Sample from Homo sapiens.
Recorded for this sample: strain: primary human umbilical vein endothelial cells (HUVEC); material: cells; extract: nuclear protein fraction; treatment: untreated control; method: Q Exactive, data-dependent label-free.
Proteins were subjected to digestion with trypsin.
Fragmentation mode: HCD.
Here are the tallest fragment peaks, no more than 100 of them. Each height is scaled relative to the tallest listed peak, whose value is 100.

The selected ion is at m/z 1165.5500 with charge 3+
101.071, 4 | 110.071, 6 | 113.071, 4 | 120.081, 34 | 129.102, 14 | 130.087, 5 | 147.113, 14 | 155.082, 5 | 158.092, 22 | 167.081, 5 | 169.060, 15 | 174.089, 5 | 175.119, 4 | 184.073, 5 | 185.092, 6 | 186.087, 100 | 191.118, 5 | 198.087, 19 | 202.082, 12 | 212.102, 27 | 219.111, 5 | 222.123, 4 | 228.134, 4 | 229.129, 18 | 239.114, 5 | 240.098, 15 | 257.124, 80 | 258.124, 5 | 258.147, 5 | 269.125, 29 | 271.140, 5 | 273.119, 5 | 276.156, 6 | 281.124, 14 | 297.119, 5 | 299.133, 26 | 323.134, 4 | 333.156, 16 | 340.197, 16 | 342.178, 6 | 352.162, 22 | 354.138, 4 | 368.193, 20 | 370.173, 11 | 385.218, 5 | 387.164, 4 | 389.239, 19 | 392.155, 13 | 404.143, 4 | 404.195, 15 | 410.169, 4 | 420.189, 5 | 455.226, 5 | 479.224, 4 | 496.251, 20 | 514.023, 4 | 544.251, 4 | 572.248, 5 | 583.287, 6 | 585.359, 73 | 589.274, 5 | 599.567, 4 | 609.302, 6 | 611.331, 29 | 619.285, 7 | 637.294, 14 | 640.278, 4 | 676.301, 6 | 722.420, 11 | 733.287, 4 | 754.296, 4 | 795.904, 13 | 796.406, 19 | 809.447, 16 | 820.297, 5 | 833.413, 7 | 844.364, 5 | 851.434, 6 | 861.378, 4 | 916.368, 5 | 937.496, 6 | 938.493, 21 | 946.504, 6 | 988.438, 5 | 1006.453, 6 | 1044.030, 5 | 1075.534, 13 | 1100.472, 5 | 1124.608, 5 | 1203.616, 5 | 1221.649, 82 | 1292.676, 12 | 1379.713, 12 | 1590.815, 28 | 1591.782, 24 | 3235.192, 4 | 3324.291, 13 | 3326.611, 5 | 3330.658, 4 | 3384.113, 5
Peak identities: 147.113 (y1) | 276.156 (y2) | 389.239 (y3) | 585.359 (y5) | 722.420 (y6) | 809.447 (y7) | 938.493 (y8) | 1124.608 (y10) | 1221.649 (y11) | 611.331 (y11++) | 1292.676 (y12) | 1379.713 (y13) | 1590.815 (y15) | 795.904 (y15++) | 186.087 (b2) | 257.124 (b3) | 404.195 (b4) | 589.274 (b6) | 676.301 (b7) | 861.378 (b10) | 129.102 (y1-H2O) | 130.087 (y1-NH3) | 258.147 (y2-H2O) | 851.434 (y16-NH3++) | 169.060 (b2-NH3) | 239.114 (b3-H2O) | 240.098 (b3-NH3) | 387.164 (b4-NH3) | 572.248 (b6-NH3) | 844.364 (b10-NH3) | 158.092 (a2) | 229.129 (a3) | 155.082 (PG internal) | 167.081 (SP-H2O internal) | 174.089 (SN-CO internal) | 184.073 (SN-H2O internal) | 185.092 (SP internal) | 191.118 (AF-CO internal) | 202.082 (SN internal) | 212.102 (PN internal) | 219.111 (AF internal) | 228.134 (VQ internal) | 269.125 (PGN internal) | 271.140 (GNV internal) | 273.119 (GQS internal) | 281.124 (NSP-H2O internal) | 299.133 (NSP internal) | 333.156 (FGQ internal) | 342.178 (NVQ internal) | 354.138 (ESH internal) | 368.193 (PGNV internal) | 370.173 (PNSA internal) | 404.143 (SDSN internal) | 420.189 (FGQS internal) | 496.251 (PGNVQ internal) | 637.294 (PSVESH internal) | 101.071 (immonium Q) | 110.071 (immonium H) | 120.081 (immonium F) | 796.406 (y15++ isotope)
Candidate: NAAFGQSGGAGSDSNSPGNVQPNSAPSVESHPVLEK as its M+1 isotope
Estimated confidence: 0.55
Other possibilities: NAAFGQSGGAGSDSNSPGN[Deamidated]VQPNSAPSVESHPVLEK, 0.15; NAAFGQSGGAGSDSNSPGNVQ[Deamidated]PNSAPSVESHPVLEK, 0.10; NAAFGQSGGAGSDSNSPGNVQPN[Deamidated]SAPSVESHPVLEK, 0.10
Source protein: YTH domain-containing family protein 1 (YTHDF1, Q9BYJ9)